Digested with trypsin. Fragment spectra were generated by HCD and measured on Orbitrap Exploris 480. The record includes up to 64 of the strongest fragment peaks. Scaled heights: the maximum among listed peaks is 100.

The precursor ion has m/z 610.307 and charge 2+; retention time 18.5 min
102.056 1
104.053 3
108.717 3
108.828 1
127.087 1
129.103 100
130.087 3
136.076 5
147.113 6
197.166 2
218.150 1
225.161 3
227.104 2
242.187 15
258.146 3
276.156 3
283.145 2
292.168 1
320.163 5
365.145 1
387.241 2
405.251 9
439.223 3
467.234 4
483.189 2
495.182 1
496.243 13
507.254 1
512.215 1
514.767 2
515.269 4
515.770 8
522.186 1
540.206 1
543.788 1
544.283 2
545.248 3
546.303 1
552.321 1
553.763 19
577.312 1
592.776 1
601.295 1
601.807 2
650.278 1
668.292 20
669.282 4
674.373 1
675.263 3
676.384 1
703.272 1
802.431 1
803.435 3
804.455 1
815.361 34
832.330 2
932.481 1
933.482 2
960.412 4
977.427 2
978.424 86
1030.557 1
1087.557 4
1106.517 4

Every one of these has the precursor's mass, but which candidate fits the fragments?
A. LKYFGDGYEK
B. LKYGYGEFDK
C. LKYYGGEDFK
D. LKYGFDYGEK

A - LKYFGDGYEK. Matched ions (b and y): 12 for A, 7 for B, 7 for C and 9 for D.

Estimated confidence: 0.99
Interpreted peaks: y1 (147.113); y2 (276.156); y3 (439.223); y4 (496.243); y6 (668.292); y7 (815.361); y8 (978.424); y9 (1106.517); y9²⁺ (553.763); b2 (242.187); b3 (405.251); b4 (552.321); y1-H2O (129.103); y1-NH3 (130.087); y2-H2O (258.146); y6-H2O (650.278); y8-H2O (960.412); y9-NH3²⁺ (545.248); b2-NH3 (225.161); b3-H2O (387.241); parent-H2O²⁺ (601.295); internal-KY (292.168); internal-YFGD (483.189); Imm-E (102.056); Imm-Y (136.076)